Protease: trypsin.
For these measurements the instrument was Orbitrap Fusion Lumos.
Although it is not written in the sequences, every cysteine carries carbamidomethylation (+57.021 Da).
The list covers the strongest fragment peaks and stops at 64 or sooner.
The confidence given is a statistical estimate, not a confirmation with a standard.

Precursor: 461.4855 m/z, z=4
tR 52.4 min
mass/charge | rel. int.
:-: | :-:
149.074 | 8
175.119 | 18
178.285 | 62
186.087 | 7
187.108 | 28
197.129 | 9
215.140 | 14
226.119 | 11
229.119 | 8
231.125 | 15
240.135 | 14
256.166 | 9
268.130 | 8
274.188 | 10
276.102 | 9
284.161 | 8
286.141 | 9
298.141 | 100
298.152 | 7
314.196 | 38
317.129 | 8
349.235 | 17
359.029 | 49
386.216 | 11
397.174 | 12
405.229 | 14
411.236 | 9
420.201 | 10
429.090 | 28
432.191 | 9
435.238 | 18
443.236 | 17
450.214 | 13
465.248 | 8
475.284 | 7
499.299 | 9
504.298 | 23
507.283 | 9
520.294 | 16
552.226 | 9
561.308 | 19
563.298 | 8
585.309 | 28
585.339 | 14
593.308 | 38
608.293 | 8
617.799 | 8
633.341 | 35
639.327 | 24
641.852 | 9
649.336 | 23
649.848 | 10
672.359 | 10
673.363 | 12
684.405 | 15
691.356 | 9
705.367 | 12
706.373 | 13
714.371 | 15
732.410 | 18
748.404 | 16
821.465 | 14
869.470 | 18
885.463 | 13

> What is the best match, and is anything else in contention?
M[Oxidation]QGVEIGDKHVEVMVR (probable, 85%); else MQGVEIGDKHVEVM[Oxidation]VR (outside chance, 10%)
Positional isomers that this scan does not fully resolve.

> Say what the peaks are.
y5 633.34
y10^2 585.31
y4 504.30
y6 732.41
y1 175.12
y7^2 435.24
y7 869.47
y3 405.23
y12^2 706.37
y2 274.19
b4 432.19
int(GVE) 286.14
y11^2 641.85
b2 276.10
int(HVEV) 465.25
int(GVE-18) 268.13

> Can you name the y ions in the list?
y1, y2, y3, y4, y5, y6, y7, y10, y11 and y12.

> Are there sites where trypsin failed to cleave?
1 skipped, after K9.

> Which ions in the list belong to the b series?
b2 and b4.